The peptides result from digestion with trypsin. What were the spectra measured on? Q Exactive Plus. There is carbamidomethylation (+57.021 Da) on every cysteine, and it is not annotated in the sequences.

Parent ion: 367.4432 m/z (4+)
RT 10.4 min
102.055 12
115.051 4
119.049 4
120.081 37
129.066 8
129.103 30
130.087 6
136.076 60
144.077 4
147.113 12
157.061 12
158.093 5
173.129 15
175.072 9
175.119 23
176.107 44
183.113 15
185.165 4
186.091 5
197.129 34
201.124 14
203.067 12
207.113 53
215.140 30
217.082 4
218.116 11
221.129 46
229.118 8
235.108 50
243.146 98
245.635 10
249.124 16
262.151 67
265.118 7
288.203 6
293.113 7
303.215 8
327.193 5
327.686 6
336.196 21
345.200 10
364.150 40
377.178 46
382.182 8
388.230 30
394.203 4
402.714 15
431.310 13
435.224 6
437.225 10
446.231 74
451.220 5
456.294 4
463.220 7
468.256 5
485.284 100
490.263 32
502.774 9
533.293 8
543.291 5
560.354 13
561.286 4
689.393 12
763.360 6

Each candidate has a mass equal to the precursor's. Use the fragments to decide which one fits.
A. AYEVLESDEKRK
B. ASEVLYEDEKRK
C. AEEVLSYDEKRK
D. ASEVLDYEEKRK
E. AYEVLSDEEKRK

E (AYEVLSDEEKRK).

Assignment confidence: confident, 99%
Ions assigned:
m/z 446.231: y7^2
m/z 136.076: Imm-Y
m/z 207.113: a2
m/z 235.108: b2
m/z 364.150: b3
m/z 129.103: y1-H2O
m/z 336.196: y5-H2O^2
m/z 402.714: y6^2
m/z 560.354: y4
m/z 431.310: y3
m/z 147.113: y1
m/z 689.393: y5
m/z 102.055: Imm-E
m/z 345.200: y5^2
m/z 437.225: y7-H2O^2
m/z 502.774: y8^2
m/z 303.215: y2
m/z 463.220: b4
m/z 130.087: y1-NH3
m/z 435.224: a4
m/z 543.291: int(EEKR)
m/z 394.203: y6-NH3^2